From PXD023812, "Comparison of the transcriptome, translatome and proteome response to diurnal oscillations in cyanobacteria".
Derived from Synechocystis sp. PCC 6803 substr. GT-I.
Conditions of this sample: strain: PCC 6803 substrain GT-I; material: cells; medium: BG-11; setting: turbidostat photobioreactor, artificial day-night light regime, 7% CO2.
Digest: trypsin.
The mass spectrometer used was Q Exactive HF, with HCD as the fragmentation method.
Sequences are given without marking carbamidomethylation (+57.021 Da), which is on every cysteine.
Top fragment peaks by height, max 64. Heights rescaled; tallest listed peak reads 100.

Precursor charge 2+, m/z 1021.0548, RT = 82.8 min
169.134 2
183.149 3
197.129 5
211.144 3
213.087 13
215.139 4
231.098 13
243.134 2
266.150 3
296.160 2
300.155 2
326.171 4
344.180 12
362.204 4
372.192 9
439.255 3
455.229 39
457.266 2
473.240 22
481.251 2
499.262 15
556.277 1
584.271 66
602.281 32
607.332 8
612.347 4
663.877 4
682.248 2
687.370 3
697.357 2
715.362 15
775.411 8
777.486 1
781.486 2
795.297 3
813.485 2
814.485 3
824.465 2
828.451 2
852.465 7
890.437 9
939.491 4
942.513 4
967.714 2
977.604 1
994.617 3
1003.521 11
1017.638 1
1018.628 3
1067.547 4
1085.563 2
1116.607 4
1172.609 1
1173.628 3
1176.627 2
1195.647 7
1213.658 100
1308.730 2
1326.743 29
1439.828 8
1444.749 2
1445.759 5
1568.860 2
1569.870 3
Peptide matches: {"[-17.0265]-QFLTEILPILDYIHSQK": "99%"}
Modifications: cyclisation to pyroglutamate on the N-terminus
Formula: C97H149N21O27
Monoisotopic mass: 2040.0932 Da
Intensity explained: 88%
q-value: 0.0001
From protein: Serine/threonine-protein kinase B (spkB, P74297)
Location: 142-158
Species: Synechocystis sp.
Labelled peaks:
mz,ion
183.149,LP-CO internal
197.129,LT-H2O internal
211.144,LP internal
213.087,TE-H2O internal
215.139,LT internal
231.098,TE internal
243.134,EI internal
326.171,LTE-H2O internal
344.180,LTE internal
362.204,y3+
372.192,b3+
439.255,PILD internal
455.229,b4-H2O+
457.266,LTEI internal
473.240,b4+
481.251,y4-H2O+
499.262,y4+
584.271,b5-H2O+
602.281,b5+
607.332,y10++
612.347,y5+
663.877,y11++
687.370,a6+
697.357,b6-H2O+
715.362,b6+
775.411,y6+
828.451,b7+
890.437,y7+
939.491,b16-NH3++
1003.521,y8+
1116.607,y9+
1195.647,y10-H2O+
1213.658,y10+
1308.730,y11-H2O+
1326.743,y11+
1439.828,y12+
1568.860,y13+
1569.870,y13+ 13C